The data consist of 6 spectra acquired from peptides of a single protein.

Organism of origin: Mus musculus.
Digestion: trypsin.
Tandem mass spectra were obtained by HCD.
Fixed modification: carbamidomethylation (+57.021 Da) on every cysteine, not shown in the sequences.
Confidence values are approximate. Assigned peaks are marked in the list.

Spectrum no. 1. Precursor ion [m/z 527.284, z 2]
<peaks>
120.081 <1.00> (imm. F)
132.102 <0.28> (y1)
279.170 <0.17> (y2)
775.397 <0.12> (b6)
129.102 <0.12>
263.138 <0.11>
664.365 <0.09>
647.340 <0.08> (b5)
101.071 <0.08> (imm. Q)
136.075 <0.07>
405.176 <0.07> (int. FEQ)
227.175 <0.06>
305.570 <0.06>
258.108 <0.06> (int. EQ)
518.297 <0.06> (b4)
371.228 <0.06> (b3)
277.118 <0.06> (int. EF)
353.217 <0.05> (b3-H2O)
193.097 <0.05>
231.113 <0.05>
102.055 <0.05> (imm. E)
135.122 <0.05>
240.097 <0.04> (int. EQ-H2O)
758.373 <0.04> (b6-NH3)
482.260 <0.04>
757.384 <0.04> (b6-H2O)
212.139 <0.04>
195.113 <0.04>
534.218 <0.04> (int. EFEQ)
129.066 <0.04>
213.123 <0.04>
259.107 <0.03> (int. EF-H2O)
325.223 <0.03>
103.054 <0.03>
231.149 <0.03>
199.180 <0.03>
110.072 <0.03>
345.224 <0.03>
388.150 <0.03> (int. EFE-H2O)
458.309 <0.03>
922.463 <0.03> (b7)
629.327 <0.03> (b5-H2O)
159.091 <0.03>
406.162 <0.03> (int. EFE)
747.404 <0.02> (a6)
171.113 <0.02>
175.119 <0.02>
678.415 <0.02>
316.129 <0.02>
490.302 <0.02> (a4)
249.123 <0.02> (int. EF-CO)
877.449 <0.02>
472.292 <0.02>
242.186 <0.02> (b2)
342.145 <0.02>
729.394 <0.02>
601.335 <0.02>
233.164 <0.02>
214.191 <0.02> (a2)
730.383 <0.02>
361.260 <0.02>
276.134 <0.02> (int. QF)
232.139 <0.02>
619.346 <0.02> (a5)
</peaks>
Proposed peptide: KIEFEQFL
Match confidence: 0.99

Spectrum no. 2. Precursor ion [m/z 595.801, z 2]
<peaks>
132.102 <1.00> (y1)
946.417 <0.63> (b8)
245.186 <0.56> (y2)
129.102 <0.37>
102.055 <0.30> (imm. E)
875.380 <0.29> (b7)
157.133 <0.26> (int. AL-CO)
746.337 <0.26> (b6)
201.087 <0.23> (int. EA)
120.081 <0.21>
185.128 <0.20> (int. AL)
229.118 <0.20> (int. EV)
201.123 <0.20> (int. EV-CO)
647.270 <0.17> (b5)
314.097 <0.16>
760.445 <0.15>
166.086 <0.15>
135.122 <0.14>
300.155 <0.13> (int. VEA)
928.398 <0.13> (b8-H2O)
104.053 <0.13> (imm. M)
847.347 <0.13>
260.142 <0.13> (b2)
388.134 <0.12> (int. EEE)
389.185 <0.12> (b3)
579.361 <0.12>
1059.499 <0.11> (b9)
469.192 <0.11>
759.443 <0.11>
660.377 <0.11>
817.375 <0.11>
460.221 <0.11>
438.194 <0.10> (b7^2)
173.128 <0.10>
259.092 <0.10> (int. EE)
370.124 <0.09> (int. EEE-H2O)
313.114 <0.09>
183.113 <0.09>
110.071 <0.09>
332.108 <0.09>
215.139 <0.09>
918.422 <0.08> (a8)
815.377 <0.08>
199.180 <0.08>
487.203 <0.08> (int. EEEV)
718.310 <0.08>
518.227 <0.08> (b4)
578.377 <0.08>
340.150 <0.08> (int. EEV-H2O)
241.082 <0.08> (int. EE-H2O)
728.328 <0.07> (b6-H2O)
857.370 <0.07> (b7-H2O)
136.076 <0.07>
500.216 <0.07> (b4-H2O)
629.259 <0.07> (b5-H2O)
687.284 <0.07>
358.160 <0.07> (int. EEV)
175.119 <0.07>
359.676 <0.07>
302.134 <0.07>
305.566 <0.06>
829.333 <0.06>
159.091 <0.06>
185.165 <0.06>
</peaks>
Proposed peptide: MKEEEVEALL
Match confidence: 0.98

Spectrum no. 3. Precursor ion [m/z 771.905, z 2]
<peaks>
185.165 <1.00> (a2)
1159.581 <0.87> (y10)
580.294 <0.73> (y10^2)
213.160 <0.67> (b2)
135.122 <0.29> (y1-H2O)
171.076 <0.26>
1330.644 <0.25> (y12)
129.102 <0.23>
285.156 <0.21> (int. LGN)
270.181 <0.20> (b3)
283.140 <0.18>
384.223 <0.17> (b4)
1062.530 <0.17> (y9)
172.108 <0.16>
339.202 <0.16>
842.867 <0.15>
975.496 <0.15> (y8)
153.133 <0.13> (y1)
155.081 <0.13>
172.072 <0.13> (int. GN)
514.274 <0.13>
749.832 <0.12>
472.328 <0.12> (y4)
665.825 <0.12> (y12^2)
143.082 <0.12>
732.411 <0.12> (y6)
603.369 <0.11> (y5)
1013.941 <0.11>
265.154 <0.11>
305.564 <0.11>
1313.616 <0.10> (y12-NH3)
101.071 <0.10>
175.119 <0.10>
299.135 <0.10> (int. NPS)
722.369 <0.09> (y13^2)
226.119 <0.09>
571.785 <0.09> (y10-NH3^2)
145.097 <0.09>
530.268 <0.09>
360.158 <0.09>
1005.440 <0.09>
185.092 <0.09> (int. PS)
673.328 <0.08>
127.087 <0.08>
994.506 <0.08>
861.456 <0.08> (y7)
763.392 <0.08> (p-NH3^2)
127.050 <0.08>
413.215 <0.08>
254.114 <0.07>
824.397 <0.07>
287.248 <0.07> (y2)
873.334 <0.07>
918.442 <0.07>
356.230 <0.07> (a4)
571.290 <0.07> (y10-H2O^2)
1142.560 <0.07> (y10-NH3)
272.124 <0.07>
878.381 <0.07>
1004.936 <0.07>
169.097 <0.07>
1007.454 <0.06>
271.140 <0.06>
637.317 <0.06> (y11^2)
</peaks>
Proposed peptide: VLGNPSNEEMNAK[+6.0201]K[+6.0201]
Match confidence: 0.99

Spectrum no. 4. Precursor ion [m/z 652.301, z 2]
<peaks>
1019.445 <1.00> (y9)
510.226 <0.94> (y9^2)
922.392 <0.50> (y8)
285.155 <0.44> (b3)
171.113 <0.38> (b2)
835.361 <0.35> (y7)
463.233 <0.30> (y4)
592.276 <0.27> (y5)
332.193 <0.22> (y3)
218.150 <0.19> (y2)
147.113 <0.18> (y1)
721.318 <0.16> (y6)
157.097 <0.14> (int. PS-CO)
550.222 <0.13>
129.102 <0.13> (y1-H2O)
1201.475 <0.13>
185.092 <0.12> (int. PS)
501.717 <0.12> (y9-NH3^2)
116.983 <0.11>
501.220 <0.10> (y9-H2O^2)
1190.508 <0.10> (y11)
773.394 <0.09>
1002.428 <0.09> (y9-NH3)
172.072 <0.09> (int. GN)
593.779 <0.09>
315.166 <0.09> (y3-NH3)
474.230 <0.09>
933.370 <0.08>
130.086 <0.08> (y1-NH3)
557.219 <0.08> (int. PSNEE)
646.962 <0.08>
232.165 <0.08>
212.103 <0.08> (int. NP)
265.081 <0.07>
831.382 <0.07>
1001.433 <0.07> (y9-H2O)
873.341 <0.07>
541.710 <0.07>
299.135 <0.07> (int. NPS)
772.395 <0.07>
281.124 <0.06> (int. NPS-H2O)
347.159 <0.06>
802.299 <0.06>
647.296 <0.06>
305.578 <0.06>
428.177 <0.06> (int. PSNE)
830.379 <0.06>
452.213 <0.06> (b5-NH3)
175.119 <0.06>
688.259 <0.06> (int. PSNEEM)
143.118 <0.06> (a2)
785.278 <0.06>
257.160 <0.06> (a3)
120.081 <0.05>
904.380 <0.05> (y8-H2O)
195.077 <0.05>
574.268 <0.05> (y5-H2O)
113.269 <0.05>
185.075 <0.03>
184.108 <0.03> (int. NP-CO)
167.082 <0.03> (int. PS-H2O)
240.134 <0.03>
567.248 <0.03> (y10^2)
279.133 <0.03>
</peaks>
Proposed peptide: LGNPSNEEMNAK
Match confidence: 0.99

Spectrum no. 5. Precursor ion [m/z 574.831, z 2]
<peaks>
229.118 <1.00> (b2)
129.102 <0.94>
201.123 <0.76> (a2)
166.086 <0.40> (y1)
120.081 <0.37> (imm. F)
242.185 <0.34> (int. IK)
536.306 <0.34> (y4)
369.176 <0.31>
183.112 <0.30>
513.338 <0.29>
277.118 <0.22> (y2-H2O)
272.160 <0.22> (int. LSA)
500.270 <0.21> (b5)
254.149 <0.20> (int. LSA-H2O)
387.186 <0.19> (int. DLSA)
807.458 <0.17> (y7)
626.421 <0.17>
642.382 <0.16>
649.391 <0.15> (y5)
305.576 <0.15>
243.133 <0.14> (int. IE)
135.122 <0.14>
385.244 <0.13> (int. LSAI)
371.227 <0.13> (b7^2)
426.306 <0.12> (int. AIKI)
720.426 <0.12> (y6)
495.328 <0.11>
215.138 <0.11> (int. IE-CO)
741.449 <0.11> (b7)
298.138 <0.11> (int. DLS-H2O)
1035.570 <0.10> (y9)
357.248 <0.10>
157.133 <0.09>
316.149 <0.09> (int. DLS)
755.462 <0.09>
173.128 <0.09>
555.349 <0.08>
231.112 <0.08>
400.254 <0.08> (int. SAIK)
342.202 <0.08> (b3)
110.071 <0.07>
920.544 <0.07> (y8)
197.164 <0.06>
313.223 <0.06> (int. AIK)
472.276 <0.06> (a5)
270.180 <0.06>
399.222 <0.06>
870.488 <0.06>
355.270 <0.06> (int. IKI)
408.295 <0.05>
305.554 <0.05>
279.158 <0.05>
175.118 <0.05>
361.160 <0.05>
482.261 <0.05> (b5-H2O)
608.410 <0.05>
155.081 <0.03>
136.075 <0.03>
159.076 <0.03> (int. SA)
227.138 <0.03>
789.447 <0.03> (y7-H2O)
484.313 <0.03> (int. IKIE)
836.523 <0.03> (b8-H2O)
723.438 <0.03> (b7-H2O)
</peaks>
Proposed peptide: IDLSAIKIEF
Match confidence: 0.99

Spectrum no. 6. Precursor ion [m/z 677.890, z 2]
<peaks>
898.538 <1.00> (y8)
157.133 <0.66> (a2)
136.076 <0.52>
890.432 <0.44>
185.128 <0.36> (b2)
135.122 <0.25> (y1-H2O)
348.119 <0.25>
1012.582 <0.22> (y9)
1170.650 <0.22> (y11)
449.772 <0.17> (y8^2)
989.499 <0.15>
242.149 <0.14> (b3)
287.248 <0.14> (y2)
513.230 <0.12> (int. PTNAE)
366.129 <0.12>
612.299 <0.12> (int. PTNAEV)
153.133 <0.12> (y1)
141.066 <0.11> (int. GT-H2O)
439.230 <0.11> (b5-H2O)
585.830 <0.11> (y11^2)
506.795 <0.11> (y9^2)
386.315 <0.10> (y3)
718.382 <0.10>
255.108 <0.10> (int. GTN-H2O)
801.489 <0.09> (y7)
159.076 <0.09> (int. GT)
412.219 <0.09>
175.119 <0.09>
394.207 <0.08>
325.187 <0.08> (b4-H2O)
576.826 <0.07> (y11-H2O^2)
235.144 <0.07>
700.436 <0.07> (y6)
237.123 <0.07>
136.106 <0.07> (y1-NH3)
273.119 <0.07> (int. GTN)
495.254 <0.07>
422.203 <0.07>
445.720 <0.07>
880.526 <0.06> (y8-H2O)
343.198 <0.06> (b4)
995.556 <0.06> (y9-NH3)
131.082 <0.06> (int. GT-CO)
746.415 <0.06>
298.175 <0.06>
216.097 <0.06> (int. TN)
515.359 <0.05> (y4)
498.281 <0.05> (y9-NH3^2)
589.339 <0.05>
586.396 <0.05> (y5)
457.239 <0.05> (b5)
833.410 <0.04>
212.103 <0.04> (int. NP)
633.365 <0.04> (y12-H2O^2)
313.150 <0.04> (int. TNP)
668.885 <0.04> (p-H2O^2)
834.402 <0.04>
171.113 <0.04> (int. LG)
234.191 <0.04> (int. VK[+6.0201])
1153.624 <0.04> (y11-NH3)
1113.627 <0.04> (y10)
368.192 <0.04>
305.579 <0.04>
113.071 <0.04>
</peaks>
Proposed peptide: ALGTNPTNAEVK[+6.0201]K[+6.0201]
Match confidence: 0.99

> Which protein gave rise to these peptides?
Myosin light chain 1/3, skeletal muscle isoform (Myl1, P05977).

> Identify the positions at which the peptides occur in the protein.
IDLSAIKIEF (32-41), ALGTNPTNAEVKK (75-87), VLGNPSNEEMNAKK (88-101), LGNPSNEEMNAK (89-100), KIEFEQFL (101-108), MKEEEVEALL (157-166).

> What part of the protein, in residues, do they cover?
They account for 54 of the protein's 188 residues (29%).